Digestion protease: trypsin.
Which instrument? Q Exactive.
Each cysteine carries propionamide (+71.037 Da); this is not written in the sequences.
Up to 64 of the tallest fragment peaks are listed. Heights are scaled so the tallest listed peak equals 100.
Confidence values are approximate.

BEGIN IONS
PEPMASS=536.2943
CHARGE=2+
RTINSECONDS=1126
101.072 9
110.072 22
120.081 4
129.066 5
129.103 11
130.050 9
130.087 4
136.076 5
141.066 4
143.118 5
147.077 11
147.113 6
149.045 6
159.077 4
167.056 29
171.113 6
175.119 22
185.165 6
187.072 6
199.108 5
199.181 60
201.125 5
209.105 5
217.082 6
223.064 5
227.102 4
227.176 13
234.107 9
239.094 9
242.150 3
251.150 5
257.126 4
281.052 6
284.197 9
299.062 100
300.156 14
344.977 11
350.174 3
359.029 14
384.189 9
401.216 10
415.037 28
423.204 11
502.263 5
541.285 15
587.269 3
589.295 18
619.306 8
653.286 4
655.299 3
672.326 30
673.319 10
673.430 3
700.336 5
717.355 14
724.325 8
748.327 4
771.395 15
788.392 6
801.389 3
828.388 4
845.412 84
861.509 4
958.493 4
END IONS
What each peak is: 101.072 Q immonium, 175.119 y1, 199.181 a2, 227.176 b2, 242.150 IGA internal, 257.126 GAQ internal, 284.197 b3, 350.174 y6-H2O^2+, 384.189 y3-NH3, 401.216 y3, 502.263 y4, 589.295 y5, 717.355 y6, 788.392 y7, 828.388 y8-NH3, 845.412 y8, 958.493 y9
Proposed peptide: LIGAQSTPER
Estimated confidence: 99%
Modified residues: none
Molecular formula: C45H78N14O16
Monoisotopic mass: 1070.5720 Da
Mass error: +1.9 ppm
Intensity explained: 36%
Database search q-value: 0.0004
Order taken from the database: P8-E9
Further peaks fit a co-eluting peptide: ADLVMTQHR [z=2] - 187.072 b2, 300.156 b3, 541.285 y4, 672.326 y5, 771.395 y6